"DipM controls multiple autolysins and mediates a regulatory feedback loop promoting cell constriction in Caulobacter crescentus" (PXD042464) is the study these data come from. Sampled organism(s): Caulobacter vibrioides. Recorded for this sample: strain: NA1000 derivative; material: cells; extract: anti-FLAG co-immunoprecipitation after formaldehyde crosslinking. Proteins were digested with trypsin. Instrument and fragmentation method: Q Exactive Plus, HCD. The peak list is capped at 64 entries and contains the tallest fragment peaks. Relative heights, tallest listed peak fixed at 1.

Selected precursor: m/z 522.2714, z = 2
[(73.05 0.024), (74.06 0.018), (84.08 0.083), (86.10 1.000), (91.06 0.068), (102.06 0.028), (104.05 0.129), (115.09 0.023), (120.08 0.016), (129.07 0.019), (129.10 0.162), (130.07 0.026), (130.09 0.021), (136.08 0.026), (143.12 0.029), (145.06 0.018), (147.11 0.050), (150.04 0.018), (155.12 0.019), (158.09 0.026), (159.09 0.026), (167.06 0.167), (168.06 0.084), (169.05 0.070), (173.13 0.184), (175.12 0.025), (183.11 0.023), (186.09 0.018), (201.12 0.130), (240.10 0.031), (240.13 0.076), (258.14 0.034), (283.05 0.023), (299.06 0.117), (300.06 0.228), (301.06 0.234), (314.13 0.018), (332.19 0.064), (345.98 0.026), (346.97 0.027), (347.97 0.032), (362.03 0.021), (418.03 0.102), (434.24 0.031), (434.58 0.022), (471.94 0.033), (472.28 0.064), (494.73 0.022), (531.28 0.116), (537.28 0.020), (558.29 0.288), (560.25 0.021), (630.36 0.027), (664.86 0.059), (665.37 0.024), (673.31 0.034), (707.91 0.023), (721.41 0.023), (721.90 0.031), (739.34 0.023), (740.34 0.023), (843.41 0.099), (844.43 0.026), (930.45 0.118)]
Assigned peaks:
immonium K-NH3 84.08
immonium L/I 86.10
immonium E 102.06
y1-H2O 129.10
y1-NH3 130.09
SG internal 145.06
y1 147.11
GQ-CO internal 158.09
a2 173.13
b2-H2O 183.11
GQ internal 186.09
b2 201.12
b3-H2O 240.13
b3 258.14
y3 332.19
y5 558.29
y6 673.31
y8 843.41
y9 930.45
Interpretation: LSGLDPEGQK
Confidence: almost certain
Other possibilities: none
Modifications: none
Formula: C44H74N12O17
Monoisotopic mass: 1042.5295 Da
Error: -1.2 ppm
Explained intensity: 52%
Bonds covered: 7 of 9
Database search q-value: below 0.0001
From protein: Potassium binding protein Kbp (CCNA_02779, A0A0H3C9Z0)
Location: 130-139
Precursor neutral mass: 1042.528 Da